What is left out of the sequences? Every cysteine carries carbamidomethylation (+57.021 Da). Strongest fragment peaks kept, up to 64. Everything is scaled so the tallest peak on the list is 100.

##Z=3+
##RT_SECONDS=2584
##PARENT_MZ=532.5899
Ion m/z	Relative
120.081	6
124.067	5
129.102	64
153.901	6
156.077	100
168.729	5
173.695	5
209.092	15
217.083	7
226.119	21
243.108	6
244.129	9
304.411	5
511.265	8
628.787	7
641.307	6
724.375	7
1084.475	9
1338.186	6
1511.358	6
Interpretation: DKASEFGHNVGNAIH [90%]
Monoisotopic mass: 1594.7488 Da | Mass error: -0.6 ppm | Backbone bonds with an ion: 6 of 14 | Residues whose order the peaks leave open: D1-K2, S4-H8, N9-V10, G11-N12, A13-I14
Interpreted peaks: imm. F 120.08; y_1 156.08; int SE 217.08; b_2-H2O 226.12; int GNA 243.11; b_2 244.13; y_5 511.27; b_12(2+) 628.79; y_12(2+) 641.31; y_7 724.38

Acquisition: Source organism: Trichoplusia ni. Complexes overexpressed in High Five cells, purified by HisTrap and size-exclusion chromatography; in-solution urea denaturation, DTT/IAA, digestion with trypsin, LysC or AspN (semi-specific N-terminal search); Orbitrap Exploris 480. Experimental condition: strain: High Five cells; material: purified recombinant human UBR4/KCMF1/CALM1 complex with copurified insect proteins; extract: HisTrap affinity and size-exclusion purification. Cleaved with Asp-N. Fragment spectra were generated by HCD and measured on Orbitrap Exploris 480.